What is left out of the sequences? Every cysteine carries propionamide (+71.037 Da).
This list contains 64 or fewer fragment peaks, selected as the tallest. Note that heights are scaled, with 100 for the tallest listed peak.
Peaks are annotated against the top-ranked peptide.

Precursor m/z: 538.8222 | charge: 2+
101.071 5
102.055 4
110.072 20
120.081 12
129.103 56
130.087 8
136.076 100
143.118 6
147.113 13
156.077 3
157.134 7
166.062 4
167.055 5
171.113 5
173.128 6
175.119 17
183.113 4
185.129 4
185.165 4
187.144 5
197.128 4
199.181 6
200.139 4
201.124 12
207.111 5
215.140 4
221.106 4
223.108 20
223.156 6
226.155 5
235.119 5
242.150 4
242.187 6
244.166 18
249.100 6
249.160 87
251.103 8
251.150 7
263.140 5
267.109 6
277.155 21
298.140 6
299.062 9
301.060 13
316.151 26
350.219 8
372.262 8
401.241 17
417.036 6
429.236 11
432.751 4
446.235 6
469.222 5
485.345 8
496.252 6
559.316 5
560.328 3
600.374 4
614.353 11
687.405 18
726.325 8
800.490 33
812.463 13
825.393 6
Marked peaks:
- 147.113: y1 +K
- 244.166: y2 +P
- 372.262: y3 +K
- 485.345: y4 +I
- 600.374: y5 +D
- 687.405: y6 +S
- 800.490: y7 +L
- 277.155: b2 +YI
- 129.103: y1-18
- 130.087: y1-17
- 226.155: y2-18
- 249.160: a2
- 173.128: int LS-28
- 183.113: int LS-18
- 201.124: int LS
- 242.187: int IK
- 298.140: int LSD-18
- 316.151: int LSD
- 429.236: int ILSD
- 136.076: imm Y
Assignment: YILSDIKPK
Certainty: firm
Could also be: none
Modified residues: none
Elemental formula: C51H85N11O14
Bonds covered: 7 of 8
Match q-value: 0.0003
Order not shown by the fragments: Y1-I2

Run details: Digestion protease: trypsin. The instrument used was Q Exactive.